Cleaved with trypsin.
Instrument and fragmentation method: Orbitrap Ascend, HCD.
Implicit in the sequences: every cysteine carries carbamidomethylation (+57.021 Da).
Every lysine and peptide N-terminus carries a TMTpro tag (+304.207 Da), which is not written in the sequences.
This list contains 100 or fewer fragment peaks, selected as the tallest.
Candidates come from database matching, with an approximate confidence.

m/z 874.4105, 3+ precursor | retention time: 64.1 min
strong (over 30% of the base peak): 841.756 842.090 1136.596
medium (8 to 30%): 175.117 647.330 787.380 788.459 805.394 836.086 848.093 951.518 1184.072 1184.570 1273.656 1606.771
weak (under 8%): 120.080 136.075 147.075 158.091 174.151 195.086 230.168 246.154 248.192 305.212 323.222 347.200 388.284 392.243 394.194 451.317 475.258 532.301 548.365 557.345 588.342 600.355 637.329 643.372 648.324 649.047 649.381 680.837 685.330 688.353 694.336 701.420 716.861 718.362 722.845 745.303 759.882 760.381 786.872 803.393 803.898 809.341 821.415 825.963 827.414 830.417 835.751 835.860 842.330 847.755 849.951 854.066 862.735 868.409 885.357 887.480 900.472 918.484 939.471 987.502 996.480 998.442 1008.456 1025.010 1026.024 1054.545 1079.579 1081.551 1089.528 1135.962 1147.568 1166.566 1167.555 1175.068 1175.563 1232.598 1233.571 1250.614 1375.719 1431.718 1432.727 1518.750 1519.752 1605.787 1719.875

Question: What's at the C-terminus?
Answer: R (arginine).

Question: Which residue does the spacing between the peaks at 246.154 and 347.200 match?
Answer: A difference of 101.046 is observed; it matches threonine (T), residue mass 101.048.

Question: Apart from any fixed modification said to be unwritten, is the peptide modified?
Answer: Yes. Reportable: phosphorylation on S3.

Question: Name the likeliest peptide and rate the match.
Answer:
1. SAS[Phospho]DASISSGTHGQYSILQTAR: strong, 95%

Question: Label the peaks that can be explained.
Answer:
immonium Y: 136.08
y1-NH3: 158.09
y1: 175.12
int. HG: 195.09
y2: 246.15
tag ion: 305.21
y3: 347.20
b1: 392.24
y4: 475.26
b3-H3PO4: 532.30
y5: 588.34
y11(2+): 637.33
b4-H3PO4: 647.33
b12-H3PO4(2+): 694.34
y6: 701.42
b5-H3PO4: 718.36
b13-H3PO4(2+): 722.85
b4: 745.30
y14(2+): 759.88
y14(2+) isotope: 760.38
b14-H3PO4(2+): 786.87
y7: 788.46
y15(2+): 803.39
y15(2+) isotope: 803.90
b6-H3PO4: 805.39
b14(2+): 835.86
prec-H3PO4(3+): 841.76
prec-H3PO4(3+) isotope: 842.09
prec-H2O(3+): 868.41
b6-H2O: 885.36
b7-H3PO4: 918.48
y8: 951.52
y19(2+): 996.48
b7-H2O: 998.44
b17-H2O(2+): 1008.46
b18-H3PO4(2+): 1025.01
y9: 1079.58
y10: 1136.60
b21-H3PO4(2+): 1175.07
b21-H3PO4(2+) isotope: 1175.56
b11-H3PO4: 1250.61
y11: 1273.66
y13: 1431.72
y13 isotope: 1432.73
y14: 1518.75
y14 isotope: 1519.75
y15: 1605.79

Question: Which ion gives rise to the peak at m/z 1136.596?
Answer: m/z 1136.596: y10, the last 10 residues (GQYSILQTAR), charge 1+.

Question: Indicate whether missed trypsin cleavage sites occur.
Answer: None present.